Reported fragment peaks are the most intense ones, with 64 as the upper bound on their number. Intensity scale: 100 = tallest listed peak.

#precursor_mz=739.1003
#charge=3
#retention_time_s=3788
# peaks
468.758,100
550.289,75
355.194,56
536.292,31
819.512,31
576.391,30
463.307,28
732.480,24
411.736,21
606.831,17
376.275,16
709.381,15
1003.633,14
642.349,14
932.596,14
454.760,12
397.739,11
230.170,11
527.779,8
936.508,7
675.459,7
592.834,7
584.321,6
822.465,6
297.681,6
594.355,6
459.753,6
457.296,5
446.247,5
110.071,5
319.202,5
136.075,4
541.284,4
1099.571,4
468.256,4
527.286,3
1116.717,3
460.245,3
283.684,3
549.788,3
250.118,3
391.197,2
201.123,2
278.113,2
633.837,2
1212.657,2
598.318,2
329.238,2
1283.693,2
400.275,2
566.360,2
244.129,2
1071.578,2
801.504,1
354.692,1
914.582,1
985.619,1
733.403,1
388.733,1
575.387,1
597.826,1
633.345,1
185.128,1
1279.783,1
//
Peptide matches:
1. [+229.1629]-VAGHDINYLALSGVLSK[+229.1629] (confidence 0.99)
Error: +0.6 ppm; Explained intensity: 85%; Backbone bonds with an ion: 16 of 16; Protein: Alpha-methylacyl-CoA racemase (Amacr, O09174); Residues: 118-134; Neutral mass: 2214.279 Da; Order not shown by the fragments: none
Identified fragments: 376.28 -> y1, 463.31 -> y2, 576.39 -> y3, 675.46 -> y4, 732.48 -> y5, 819.51 -> y6, 932.60 -> y7, 1003.63 -> y8, 1116.72 -> y9, 1279.78 -> y10, 329.24 -> b1, 400.28 -> b2, 457.30 -> b3, 594.36 -> b4, 297.68 -> b4²⁺, 709.38 -> b5, 355.19 -> b5²⁺, 822.47 -> b6, 411.74 -> b6²⁺, 936.51 -> b7, 468.76 -> b7²⁺, 1099.57 -> b8, 550.29 -> b8²⁺, 1212.66 -> b9, 606.83 -> b9²⁺, 1283.69 -> b10, 642.35 -> b10²⁺, 801.50 -> y6-H2O, 914.58 -> y7-H2O, 985.62 -> y8-H2O, 459.75 -> b7-H2O²⁺, 460.25 -> b7-NH3²⁺, 541.28 -> b8-H2O²⁺, 597.83 -> b9-H2O²⁺, 598.32 -> b9-NH3²⁺, 633.35 -> b10-H2O²⁺, 633.84 -> b10-NH3²⁺, 733.40 -> b12-H2O²⁺, 566.36 -> a4, 1071.58 -> a8, 185.13 -> internal LA, 201.12 -> internal LS, 244.13 -> internal SGV, 250.12 -> internal NY-CO, 278.11 -> internal NY, 391.20 -> internal INY, 110.07 -> immonium H, 136.08 -> immonium Y, 230.17 -> tag ion

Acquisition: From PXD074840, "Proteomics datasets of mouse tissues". The sample was obtained from Mus musculus. The sample: strain: C57BL/6N; sex: male and female mixed in TMT set. The peptides come from proteins digested with trypsin. Fragmentation: HCD; instrument: Orbitrap Exploris 240.